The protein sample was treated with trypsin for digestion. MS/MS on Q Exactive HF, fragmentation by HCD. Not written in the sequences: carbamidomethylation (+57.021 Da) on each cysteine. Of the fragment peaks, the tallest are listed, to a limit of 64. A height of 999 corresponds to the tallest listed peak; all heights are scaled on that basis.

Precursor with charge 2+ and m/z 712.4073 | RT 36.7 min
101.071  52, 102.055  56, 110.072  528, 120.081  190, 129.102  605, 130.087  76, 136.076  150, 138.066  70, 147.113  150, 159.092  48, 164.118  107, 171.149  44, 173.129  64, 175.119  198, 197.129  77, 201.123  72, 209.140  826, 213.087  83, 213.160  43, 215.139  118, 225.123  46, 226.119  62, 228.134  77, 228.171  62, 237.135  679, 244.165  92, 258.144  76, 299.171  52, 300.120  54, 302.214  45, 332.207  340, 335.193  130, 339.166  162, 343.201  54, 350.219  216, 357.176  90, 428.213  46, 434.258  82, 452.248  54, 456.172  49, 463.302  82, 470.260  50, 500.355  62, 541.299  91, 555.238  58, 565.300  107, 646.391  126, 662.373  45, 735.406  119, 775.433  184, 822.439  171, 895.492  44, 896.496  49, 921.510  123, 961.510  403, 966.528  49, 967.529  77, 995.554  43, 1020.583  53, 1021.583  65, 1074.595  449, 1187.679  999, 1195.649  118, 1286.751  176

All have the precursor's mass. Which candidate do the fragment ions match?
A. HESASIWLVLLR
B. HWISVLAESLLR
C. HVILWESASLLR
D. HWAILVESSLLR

C

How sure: 99%
Fragment assignments: 175.119 y1 +R, 646.391 y6, 775.433 y7 +E, 961.510 y8 +W, 1074.595 y9 +L, 1187.679 y10 +I, 1286.751 y11 +V, 237.135 b2 +HV, 350.219 b3 +I, 463.302 b4 +L, 332.207 b3-H2O, 209.140 a2, 173.129 internal SL-CO, 201.123 internal SL, 213.160 internal VI, 102.055 imm. E, 110.072 imm. H, 159.092 imm. W